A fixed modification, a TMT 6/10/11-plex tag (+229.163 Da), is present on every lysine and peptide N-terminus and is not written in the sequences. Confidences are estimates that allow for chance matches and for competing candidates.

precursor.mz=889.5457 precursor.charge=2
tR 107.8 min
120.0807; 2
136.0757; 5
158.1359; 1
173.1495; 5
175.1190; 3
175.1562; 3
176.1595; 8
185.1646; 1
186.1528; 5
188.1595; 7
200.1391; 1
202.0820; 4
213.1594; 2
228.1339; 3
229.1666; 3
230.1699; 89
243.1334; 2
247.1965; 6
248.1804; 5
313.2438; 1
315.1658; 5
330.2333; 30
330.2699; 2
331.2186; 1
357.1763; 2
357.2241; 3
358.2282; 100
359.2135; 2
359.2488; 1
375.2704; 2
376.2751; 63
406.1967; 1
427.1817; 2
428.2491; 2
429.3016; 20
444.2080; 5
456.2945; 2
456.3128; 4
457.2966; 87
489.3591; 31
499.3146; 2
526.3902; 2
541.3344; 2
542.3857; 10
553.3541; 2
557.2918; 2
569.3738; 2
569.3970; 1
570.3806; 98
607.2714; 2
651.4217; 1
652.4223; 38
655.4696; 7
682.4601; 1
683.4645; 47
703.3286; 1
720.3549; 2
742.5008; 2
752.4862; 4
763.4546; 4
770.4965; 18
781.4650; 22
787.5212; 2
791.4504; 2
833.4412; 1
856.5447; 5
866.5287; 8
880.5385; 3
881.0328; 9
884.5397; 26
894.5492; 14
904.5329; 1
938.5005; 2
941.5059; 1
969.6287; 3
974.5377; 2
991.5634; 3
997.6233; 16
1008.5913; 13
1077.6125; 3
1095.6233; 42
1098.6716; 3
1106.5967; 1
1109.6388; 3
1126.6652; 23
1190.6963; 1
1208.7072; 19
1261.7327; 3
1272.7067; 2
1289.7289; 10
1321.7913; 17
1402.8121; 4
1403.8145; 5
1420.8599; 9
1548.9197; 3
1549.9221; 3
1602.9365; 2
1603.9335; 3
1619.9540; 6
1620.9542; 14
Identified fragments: 376.28: y1, 489.36: y2, 652.42: y3, 781.47: y4, 894.55: y5, 1008.59: y6, 1095.62: y7, 1208.71: y8, 1321.79: y9, 1420.86: y10, 358.23: b1, 457.30: b2, 570.38: b3, 683.46: b4, 770.50: b5, 884.54: b6, 997.62: b7, 1126.67: b8, 1289.73: b9, 1402.81: b10, 359.25: y1-NH3, 763.45: y4-H2O, 991.56: y6-NH3, 1077.61: y7-H2O, 1190.70: y8-H2O, 553.35: b3-NH3, 752.49: b5-H2O, 866.53: b6-H2O, 1109.64: b8-NH3, 1272.71: b9-NH3, 330.23: a1, 429.30: a2, 542.39: a3, 655.47: a4, 742.50: a5, 856.54: a6, 969.63: a7, 1098.67: a8, 1261.73: a9, 880.54: p-H2O 2+, 881.03: p-NH3 2+, 185.16: internal VL-CO, 200.14: internal NL-CO, 202.08: internal SN, 213.16: internal VL, 228.13: internal NL, 243.13: internal LE, 315.17: internal ISN, 357.18: internal NLE, 406.20: internal LEY, 428.25: internal LISN, 444.21: internal SNLE, 136.08: Imm-Y, 230.17: cleaved tag, 1403.81: b10 isotope
Possible identities:
#1 QVLISNLEYLK | 99%
Formula: C77[13C]8H142N16[15N]2O22
Precursor error: +0.7 ppm
Measured neutral mass: 1777.077 Da
Residues the ladder does not order: none

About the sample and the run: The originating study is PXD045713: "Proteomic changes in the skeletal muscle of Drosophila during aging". The sample was prepared from Drosophila melanogaster. Sample conditions: run type: fraction series; strain: w1118; material: thorax (skeletal muscle), male; mixed conditions: age 1 week and 8 weeks; fraction: 8. The peptides result from digestion with trypsin. Mass spectrometer Orbitrap Fusion, fragmentation HCD.